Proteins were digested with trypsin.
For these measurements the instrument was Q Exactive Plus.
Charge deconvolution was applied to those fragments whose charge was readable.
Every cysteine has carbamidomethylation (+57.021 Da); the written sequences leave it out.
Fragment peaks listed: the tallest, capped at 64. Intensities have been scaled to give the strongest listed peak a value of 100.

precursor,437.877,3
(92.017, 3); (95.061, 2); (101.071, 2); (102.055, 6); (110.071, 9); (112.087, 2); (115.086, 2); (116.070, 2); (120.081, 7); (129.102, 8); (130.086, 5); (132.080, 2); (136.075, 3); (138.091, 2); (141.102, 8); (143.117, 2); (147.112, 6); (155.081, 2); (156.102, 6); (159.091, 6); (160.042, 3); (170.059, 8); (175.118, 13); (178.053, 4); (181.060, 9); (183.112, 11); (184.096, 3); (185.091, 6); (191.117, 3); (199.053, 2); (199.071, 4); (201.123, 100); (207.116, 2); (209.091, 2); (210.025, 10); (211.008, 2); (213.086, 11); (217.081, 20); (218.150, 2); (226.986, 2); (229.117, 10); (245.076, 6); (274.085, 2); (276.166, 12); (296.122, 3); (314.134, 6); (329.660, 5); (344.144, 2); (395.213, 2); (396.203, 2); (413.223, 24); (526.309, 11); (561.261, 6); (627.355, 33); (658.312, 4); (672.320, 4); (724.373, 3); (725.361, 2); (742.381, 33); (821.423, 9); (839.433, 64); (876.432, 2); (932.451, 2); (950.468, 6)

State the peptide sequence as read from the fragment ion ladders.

At charge 3+, a precursor m/z of 437.877 gives a neutral mass of 1310.609 Da.

Beginning at water plus a proton (19.018), read the y ions from the C-terminus:
y1 175.118: +156.100 = R
y2 276.166: +101.048 = T
y3 413.223: +137.057 = H
y4 526.309: +113.086 = L/I
y5 627.355: +101.046 = T
y6 742.381: +115.026 = D
y7 839.433: +97.052 = P
Gap between the last y ion and the whole peptide (MH+): 472.18 = an unassigned stretch

b series from the N-terminal end, starting value H+ (1.007):
b2 229.117: +228.110 = a gap consistent with D + L/I, or E + V, or M + P
b3 344.144: +115.027 = D

Joining the ladders at b 344.144 and y 839.433: 129.05 = E

Reading, N- to C-terminus: (228.110 Da)DEPDTLHTR (unresolved stretches are given as masses). Any L could be I.

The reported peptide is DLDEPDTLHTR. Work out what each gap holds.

DL accounts for the 228.110 gap (calc. 228.111).
Whole peptide: calculated 1310.610 Da, measured 1310.609.

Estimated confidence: high
Annotated peaks: [(201.123, "a2"), (839.433, "y7"), (627.355, "y5"), (742.381, "y6"), (413.223, "y3"), (217.081, "int DT"), (175.118, "y1"), (276.166, "y2"), (213.086, "int PD"), (526.309, "y4"), (229.117, "b2"), (110.071, "immonium H"), (821.423, "y7-H2O"), (185.091, "int PD-CO"), (950.468, "y8-H2O"), (102.055, "immonium E"), (314.134, "int PDT"), (245.076, "int DE"), (199.071, "int DT-H2O"), (724.373, "y6-H2O"), (296.122, "int PDT-H2O"), (207.116, "y3^2"), (725.361, "y6-NH3"), (395.213, "y3-H2O"), (112.087, "immonium R-NH3"), (344.144, "b3")]